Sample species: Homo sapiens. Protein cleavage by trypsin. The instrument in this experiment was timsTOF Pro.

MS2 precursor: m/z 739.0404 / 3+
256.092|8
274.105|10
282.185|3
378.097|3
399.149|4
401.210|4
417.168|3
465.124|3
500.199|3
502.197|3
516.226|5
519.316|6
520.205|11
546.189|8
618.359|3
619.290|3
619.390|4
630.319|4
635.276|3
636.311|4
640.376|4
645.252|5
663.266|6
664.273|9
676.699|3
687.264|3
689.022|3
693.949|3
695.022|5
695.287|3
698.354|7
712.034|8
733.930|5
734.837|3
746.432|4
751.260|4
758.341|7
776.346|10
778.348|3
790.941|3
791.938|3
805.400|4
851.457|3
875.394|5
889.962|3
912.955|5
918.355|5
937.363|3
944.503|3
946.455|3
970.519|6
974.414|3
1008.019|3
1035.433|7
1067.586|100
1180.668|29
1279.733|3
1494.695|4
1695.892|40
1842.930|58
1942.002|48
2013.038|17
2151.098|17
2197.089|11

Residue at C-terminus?
Lysine, K.

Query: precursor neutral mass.
Evaluating 3 × (m/z − 1.00728) gives 2214.099 Da.

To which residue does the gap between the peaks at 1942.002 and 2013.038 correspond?
The gap equals 71.036 and corresponds to alanine (A), which has a residue mass of 71.037.

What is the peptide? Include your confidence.
  DSAVM[Oxidation]DDSVVIPSHQVSTLAK (0.99)

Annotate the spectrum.
256.092 (b3-H2O), 274.105 (b3), 378.097 (internal M[Oxidation]DD), 502.197 (b5-H2O), 519.316 (y5), 520.205 (b5), 636.311 (internal PSHQVS), 640.376 (y12^2+), 746.432 (y7), 790.941 (y15^2+), 912.955 (y17-H2O^2+), 918.355 (b9-H2O), 970.519 (y9), 1035.433 (b10), 1067.586 (y10), 1180.668 (y11), 1279.733 (y12), 1695.892 (y16), 1842.930 (y17), 1942.002 (y18), 2013.038 (y19)

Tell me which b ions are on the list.
b3, b5 and b10.

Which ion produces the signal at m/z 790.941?
The peak at m/z 790.941 is the ion y15^2+, which here means the last 15 residues (DSVVIPSHQVSTLAK), charge 2+.

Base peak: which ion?
The ion observed at m/z 1067.586 is y10. It represents the last 10 residues (PSHQVSTLAK), charge 1+.

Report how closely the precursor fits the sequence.
The theoretical m/z is 739.0352, which gives an error of +7.0 ppm.